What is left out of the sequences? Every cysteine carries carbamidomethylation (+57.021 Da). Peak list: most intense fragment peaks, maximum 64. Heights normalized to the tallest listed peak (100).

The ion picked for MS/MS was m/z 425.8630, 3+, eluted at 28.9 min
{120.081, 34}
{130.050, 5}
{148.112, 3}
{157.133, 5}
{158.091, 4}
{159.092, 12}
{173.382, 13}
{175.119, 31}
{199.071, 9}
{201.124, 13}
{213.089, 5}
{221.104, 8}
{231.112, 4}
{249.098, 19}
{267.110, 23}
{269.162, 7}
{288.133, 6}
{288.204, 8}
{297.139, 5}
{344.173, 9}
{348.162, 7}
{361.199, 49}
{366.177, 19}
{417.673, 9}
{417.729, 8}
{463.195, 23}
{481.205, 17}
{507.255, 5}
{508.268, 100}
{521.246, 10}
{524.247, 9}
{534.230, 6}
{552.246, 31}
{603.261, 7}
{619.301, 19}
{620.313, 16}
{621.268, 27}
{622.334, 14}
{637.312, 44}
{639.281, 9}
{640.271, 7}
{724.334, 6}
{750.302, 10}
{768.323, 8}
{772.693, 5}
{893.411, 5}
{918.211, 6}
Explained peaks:
175.119: y1
361.199: y2
508.268: y3
637.312: y4
724.334: y5
267.110: b2
366.177: b3
481.205: b4
552.246: b5
639.281: b6
768.323: b7
158.091: y1-NH3
344.173: y2-NH3
619.301: y4-H2O
249.098: b2-H2O
348.162: b3-H2O
463.195: b4-H2O
534.230: b5-H2O
621.268: b6-H2O
750.302: b7-H2O
524.247: a5
120.081: imm. F
159.092: imm. W
First choice: EHVDASEFWR
Certainty: 99%
Other candidates: none close
Modified residues: none; Monoisotopic mass: 1274.5680 Da; Matched intensity: 74%; Cleavages seen: 8 of 9; Measured neutral mass: 1274.567 Da; Cleavage: one end was not made by the enzyme; Stretches of unproven order: E1-H2

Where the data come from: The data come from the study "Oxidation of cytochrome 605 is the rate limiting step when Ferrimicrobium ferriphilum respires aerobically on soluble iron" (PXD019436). Organism: Ferrimicrobium acidiphilum DSM 19497. Sample conditions: strain: DSM 19497; material: cells. The peptides come from proteins digested with trypsin. The mass spectrometer used was Orbitrap Fusion, with HCD as the fragmentation method.